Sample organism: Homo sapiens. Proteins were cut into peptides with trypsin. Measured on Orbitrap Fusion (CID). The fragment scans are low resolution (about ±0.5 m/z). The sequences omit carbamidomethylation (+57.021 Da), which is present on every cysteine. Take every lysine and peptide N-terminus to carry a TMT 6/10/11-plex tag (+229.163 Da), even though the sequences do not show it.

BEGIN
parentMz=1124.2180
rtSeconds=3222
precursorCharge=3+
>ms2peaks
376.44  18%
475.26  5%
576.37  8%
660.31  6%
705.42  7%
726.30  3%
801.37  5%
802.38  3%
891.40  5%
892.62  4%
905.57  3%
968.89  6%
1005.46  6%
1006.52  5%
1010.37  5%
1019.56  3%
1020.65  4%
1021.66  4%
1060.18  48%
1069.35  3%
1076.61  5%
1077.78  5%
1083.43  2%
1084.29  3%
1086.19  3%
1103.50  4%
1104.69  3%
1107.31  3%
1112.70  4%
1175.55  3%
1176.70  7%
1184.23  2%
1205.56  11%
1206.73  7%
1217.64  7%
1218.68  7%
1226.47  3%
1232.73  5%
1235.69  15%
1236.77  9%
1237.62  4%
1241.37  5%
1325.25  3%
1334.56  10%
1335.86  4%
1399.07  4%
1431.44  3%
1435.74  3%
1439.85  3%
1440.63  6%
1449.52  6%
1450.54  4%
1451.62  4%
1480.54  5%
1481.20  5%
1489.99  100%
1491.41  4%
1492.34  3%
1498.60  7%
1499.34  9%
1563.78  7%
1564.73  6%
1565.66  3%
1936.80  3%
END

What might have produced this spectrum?
VDDLEGFAEGGMIDQETVNTEWETVK
Estimated probability: 0.99

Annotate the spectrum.
  376.44 y1
  475.26 y2
  576.37 y3
  705.42 y4
  891.40 y5
  1020.65 y6
  1235.69 y8
  1334.56 y9
  1435.74 y10
  1083.43 y17^2+
  801.37 b5
  1005.46 b7
  1076.61 b8
  1205.56 b9
  1563.78 b13
  1103.50 y7-H2O
  1217.64 y8-H2O
  802.38 b5 isotope
  1104.69 y7-H2O isotope
  1206.73 b9 isotope
  1236.77 y8 isotope

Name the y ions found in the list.
y1, y2, y3, y4, y5, y6, y8, y9, y10 and y17.

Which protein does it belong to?
SR-related and CTD-associated factor 8 (SCAF8, Q9UPN6), residues 578 to 603.

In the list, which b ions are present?
b5, b7, b8, b9 and b13.

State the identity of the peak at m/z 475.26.
m/z 475.26 = y2; the last 2 residues (VK), charge 1+.